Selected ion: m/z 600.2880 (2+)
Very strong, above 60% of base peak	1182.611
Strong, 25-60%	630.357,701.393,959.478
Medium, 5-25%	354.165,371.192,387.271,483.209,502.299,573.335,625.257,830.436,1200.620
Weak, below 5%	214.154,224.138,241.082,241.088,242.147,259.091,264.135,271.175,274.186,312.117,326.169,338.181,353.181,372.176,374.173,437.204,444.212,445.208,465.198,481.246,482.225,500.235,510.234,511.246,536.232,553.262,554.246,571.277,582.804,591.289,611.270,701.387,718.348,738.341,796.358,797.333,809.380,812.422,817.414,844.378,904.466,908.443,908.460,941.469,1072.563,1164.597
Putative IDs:
  QYVAIN(+0.98)GDYR, 0.90
Modifications: deamidation on N6 | Precursor mass error: -0.3 ppm | Share of listed intensity explained: 7% | Backbone bonds with an ion: 6 of 9 | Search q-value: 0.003 | Protein: Arginine biosynthesis bifunctional protein ArgJ (argJ, Q9A3Y4) | Location: 393-402 | Taxon: Caulobacter vibrioides | Observed mass: 1198.561 Da
Identified fragments: 264.135 = a2; 338.181 = y2; 374.173 = b3-NH3; 445.208 = b4-NH3; 510.234 = y4; 591.289 = precursor-H2O^2; 625.257 = y5; 738.341 = y6; 809.380 = y7; 844.378 = b8-H2O; 908.443 = y8

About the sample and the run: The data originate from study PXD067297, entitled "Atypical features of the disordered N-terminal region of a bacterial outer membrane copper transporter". The sample analysed here came from Caulobacter vibrioides NA1000. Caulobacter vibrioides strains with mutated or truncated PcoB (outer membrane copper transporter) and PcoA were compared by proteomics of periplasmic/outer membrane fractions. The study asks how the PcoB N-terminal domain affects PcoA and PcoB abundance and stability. Proteolysis was carried out with trypsin. Analysis was carried out on timsTOF Pro.